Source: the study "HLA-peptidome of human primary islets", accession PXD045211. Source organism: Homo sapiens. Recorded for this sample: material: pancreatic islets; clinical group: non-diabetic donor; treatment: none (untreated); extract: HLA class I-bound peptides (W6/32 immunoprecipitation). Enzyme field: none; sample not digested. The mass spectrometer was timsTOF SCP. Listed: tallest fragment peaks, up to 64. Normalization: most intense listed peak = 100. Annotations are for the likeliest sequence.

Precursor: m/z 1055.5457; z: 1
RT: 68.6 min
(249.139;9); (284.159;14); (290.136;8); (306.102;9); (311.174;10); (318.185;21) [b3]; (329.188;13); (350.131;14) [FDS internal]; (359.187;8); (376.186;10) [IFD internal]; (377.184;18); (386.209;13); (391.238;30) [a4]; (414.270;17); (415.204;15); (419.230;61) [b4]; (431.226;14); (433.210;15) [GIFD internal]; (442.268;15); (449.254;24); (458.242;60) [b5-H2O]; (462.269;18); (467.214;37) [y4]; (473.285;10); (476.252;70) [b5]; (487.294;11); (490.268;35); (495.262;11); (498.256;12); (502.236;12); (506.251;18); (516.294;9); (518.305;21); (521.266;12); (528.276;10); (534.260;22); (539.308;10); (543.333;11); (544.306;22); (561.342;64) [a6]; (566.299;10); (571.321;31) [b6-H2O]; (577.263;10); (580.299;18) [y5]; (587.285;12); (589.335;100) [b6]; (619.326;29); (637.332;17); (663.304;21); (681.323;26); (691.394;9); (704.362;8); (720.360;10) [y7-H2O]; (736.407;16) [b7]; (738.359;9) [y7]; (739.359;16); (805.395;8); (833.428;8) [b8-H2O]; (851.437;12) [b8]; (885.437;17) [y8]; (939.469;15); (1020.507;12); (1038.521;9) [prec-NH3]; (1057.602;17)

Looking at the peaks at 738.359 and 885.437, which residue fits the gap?
Measured gap 147.078 versus residue mass 147.068: a match to phenylalanine (F).

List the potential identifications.
1. AVFTGIFDSV - 99%

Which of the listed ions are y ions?
y4, y5, y7 and y8.

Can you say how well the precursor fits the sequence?
The m/z should be 1055.5408 in theory, so the error is +4.7 ppm.

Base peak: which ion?
Peak m/z 589.335 -> b6: the first 6 residues (AVFTGI), charge 1+.